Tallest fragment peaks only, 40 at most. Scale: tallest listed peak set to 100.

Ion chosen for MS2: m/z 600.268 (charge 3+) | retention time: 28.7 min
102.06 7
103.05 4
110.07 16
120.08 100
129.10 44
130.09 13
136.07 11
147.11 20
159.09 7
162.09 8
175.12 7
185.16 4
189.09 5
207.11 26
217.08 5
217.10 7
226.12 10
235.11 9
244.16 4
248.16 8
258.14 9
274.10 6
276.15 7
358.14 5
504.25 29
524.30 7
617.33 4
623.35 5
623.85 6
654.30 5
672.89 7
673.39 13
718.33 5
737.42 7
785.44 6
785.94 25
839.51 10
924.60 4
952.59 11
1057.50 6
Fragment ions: {"y1 +K": 147.11, "y2 +E": 276.15, "y4 +PM": 504.25, "y5 +L": 617.33, "y9": 1057.50, "y11++ +SY": 654.30, "y13++ +GA": 718.33, "b2 +FS": 235.11, "y1-H2O": 129.10, "y1-NH3": 130.09, "y2-H2O": 258.14, "b2-H2O": 217.10, "a2": 207.11, "int SE-CO": 189.09, "int SE": 217.08, "int SEG": 274.10, "int PME": 358.14, "imm(E)": 102.06, "imm(H)": 110.07, "imm(F)": 120.08, "imm(Y)": 136.07}
Best hit: FSEGASYSDHTLPMEK (prob. 99%)
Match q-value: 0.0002 | Precursor neutral mass: 1797.782 Da | Order taken from the database: F1-S2, G4-A5, S6-Y7, S8-T11, P13-M14

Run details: The digesting enzyme was trypsin. Instrument for these spectra: Q Exactive HF-X.